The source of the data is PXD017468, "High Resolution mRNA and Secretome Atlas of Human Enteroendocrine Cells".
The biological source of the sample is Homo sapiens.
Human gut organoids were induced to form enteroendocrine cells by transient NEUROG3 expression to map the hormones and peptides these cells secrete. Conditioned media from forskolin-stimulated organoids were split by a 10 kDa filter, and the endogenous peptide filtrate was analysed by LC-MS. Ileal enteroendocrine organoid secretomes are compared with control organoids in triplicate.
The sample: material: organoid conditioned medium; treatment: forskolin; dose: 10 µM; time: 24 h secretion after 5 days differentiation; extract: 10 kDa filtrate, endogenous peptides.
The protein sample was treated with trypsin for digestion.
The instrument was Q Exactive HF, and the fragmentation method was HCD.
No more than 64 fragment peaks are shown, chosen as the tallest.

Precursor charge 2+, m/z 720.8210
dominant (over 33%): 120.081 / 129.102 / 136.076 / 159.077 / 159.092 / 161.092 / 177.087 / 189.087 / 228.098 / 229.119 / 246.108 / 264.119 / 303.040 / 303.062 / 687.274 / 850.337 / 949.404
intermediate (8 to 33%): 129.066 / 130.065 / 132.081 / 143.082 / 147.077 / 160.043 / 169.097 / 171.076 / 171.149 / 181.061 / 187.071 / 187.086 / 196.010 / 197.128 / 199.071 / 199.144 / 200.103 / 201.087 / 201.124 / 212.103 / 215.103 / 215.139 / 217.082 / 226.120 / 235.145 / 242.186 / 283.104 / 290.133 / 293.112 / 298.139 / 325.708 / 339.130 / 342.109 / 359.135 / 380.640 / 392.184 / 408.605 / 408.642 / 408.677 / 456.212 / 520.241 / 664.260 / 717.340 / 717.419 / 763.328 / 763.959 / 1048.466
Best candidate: WGDAGAEYVVESTG (almost certain)
Modified residues: none
Monoisotopic mass: 1439.6205 Da
Explained intensity: 32%
Bond coverage: 7 of 13
Protein match: Glyceraldehyde-3-phosphate dehydrogenase (GAPDH, P04406)
Location: 87-100
Neutral mass: 1439.627 Da
Order taken from the database: W1-D3, A4-E7, T13-G14
Assignments: imm Y (136.076), y2-18 (159.077), imm W (159.092), y2 (177.087), internal AGA (200.103), y3-18 (246.108), y3 (264.119), b3 (359.135), internal EYV (392.184), b7 (687.274), b8 (850.337), b9 (949.404), b10 (1048.466)